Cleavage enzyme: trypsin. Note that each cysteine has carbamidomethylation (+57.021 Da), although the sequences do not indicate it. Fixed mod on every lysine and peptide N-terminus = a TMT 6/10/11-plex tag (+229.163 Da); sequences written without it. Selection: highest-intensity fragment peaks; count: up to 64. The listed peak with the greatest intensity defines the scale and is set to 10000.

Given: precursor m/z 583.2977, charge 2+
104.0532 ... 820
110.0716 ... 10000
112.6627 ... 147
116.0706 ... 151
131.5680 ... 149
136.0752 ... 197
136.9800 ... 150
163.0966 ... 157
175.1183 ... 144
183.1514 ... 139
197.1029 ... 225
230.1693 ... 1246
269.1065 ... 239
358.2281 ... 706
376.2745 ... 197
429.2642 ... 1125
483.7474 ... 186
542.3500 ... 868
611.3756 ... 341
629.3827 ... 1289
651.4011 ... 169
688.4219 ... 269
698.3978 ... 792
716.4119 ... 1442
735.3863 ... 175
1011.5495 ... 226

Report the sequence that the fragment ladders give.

With m/z 583.2977 and charge 2+, the precursor has a neutral mass of 1164.581 Da.

Take a proton (1.007) as the start and read the b series from the N-terminus:
b1 358.2281: +357.2208 = Q with the terminal +229.16
b2 429.2642: +71.0361 = A
b3 542.3500: +113.0858 = L/I
b4 629.3827: +87.0327 = S
b5 716.4119: +87.0292 = S
MH+ less water exceeds the last b ion by 431.17, corresponding to an unassigned stretch

So far the sequence reads QALSS[431.17 Da], with masses in place of the unread parts. Mass does not tell L from I, so L stands for either.

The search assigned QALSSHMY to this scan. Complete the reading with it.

- HMY: calculated 431.163, observed 431.17
The peptide's calculated mass is 1164.580 Da.

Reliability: 95%
Assigned peaks: y_4^2 = 269.1065 | b_1 +Q = 358.2281 | b_2 +A = 429.2642 | b_3 +L = 542.3500 | b_4 +S = 629.3827 | b_5 +S = 716.4119 | b_4-H2O = 611.3756 | b_5-H2O = 698.3978 | b_7-H2O^2 = 483.7474 | a_5 = 688.4219 | imm M = 104.0532 | imm H = 110.0716 | imm Y = 136.0752 | tag ion = 230.1693